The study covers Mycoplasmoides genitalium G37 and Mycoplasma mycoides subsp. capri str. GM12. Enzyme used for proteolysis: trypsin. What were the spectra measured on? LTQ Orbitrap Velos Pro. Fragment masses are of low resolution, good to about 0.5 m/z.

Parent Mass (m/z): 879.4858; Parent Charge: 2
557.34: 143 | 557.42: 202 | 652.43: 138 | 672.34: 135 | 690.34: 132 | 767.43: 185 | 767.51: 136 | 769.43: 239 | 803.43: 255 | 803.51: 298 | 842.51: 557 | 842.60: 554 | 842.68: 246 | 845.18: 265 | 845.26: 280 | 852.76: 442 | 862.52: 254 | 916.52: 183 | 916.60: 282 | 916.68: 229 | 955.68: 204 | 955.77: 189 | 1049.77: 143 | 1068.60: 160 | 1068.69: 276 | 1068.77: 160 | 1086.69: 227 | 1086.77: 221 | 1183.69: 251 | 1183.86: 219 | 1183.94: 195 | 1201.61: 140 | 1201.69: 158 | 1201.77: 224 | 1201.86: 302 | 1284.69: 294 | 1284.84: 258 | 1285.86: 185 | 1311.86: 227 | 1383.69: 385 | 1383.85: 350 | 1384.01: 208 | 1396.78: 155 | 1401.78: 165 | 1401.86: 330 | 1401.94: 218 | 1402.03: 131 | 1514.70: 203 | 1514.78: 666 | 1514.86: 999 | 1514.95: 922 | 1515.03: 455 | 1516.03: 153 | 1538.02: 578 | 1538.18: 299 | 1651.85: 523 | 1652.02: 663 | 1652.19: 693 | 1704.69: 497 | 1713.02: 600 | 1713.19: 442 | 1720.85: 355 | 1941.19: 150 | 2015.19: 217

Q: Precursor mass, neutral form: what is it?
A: The neutral mass is 1756.957 Da, from (m/z − 1.00728) × 2.

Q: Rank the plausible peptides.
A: (cam)-YPEKDILGIDTVIPK, 85%

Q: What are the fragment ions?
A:
557.34: y5 or b4-H2O
672.34: b5-H2O or y6
690.34: b5
767.51: y7-H2O
803.51: b6
842.51: y8
916.60: b7
955.68: y9
1068.77: y10
1086.69: b9
1183.86: y11
1201.86: b10
1284.69: b11-H2O
1311.86: y12
1383.85: b12-H2O
1401.86: b12
1514.86: b13
1538.02: y14

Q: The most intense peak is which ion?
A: m/z: 1514.86 | Ion: b13 | Description: the first 13 residues (YPEKDILGIDTVI), charge 1+

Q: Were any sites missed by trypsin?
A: 1 altogether: after K4.